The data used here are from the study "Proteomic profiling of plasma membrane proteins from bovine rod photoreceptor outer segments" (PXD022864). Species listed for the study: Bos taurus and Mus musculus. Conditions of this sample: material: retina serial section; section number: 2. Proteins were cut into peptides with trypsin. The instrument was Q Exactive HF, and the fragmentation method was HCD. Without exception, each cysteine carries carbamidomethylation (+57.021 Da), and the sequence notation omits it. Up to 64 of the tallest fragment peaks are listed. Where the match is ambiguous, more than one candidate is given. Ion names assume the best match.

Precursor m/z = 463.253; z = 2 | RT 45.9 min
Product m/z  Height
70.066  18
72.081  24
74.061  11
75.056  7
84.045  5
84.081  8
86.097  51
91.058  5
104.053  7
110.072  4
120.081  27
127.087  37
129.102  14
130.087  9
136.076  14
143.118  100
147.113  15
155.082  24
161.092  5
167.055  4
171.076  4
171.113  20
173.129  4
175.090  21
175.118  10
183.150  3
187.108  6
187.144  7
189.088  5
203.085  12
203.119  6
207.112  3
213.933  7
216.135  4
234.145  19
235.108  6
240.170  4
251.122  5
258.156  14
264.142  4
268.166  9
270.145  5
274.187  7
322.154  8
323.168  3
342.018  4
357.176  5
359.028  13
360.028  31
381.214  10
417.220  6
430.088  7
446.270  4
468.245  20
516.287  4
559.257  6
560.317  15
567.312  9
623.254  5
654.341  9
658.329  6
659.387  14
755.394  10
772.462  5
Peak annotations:
* 72.081 = V immonium
* 74.061 = T immonium
* 84.081 = K-NH3 immonium
* 86.097 = L/I immonium
* 120.081 = F immonium
* 129.102 = y1-H2O+
* 130.087 = y1-NH3+
* 143.118 = a2+
* 147.113 = y1+
* 161.092 = internal TS-CO
* 171.076 = internal TS-H2O
* 171.113 = b2+
* 187.108 = internal SV
* 189.088 = internal TS
* 207.112 = internal SF-CO
* 216.135 = y2-H2O+
* 234.145 = y2+
* 235.108 = internal SF
* 381.214 = y3+
* 468.245 = y4+
* 567.312 = y5+
* 654.341 = y6+
* 755.394 = y7+
Candidates, best first:
#1 GITSVSFSK, almost certain, 99%
Mods: none | Intensity explained: 51% | Measured neutral mass: 924.491 Da | Specificity: one end was not made by the enzyme | Order not fixed by the main ion series: G1-I2